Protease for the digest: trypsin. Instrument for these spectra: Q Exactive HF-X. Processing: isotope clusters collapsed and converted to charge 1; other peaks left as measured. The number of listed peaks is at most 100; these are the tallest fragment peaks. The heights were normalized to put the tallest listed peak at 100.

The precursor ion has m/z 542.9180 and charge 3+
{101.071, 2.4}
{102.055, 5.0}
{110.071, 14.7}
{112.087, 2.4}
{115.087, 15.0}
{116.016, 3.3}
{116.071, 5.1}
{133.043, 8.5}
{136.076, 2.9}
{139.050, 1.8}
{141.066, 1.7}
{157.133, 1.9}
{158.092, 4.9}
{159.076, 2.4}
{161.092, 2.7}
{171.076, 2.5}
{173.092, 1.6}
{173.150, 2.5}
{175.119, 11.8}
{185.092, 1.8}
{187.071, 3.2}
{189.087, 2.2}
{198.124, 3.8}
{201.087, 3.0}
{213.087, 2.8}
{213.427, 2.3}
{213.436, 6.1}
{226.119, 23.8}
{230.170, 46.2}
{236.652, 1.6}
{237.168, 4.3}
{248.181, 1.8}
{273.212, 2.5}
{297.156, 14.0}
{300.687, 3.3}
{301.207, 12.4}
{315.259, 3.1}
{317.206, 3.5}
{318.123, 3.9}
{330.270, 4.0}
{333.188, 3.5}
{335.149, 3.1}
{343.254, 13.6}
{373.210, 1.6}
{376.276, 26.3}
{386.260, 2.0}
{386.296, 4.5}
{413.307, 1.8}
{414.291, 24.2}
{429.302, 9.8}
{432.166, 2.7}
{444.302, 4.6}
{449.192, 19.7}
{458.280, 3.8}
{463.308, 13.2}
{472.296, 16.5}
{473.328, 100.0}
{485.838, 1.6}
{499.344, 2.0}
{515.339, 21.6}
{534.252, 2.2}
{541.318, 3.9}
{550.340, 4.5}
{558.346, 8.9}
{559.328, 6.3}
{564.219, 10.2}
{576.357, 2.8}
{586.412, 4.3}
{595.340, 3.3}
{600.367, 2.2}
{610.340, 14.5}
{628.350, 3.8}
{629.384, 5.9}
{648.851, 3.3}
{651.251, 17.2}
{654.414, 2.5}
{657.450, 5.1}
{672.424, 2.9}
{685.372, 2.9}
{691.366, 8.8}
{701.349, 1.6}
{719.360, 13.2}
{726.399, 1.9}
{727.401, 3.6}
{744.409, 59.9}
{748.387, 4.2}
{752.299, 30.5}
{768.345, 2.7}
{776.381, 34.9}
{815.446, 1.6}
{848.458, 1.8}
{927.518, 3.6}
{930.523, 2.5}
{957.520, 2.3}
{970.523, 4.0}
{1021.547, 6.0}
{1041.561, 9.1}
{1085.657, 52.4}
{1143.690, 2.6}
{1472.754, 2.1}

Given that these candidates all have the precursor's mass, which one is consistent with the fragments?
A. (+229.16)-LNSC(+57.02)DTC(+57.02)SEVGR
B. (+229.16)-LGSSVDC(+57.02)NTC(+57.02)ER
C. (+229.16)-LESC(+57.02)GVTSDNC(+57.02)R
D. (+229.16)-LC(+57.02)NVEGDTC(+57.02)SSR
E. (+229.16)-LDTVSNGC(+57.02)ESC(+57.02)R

The answer is C.

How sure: confident, 99%
Identified fragments: imm(E) (102.06), imm(R-NH3) (112.09), imm(C(cam)) (133.04), y1-NH3 (158.09), y1 (175.12), cleaved tag (230.17), a1 (315.26), y2-NH3 (318.12), y2 (335.15), b1 (343.25), y3-NH3 (432.17), a2 (444.30), y3 (449.19), b2 (472.30), b3-H2O (541.32), b3 (559.33), y4 (564.22), y5 (651.25), a4 (691.37), b4-H2O (701.35), b4 (719.36), a5 (748.39), y6 (752.30), b5 (776.38)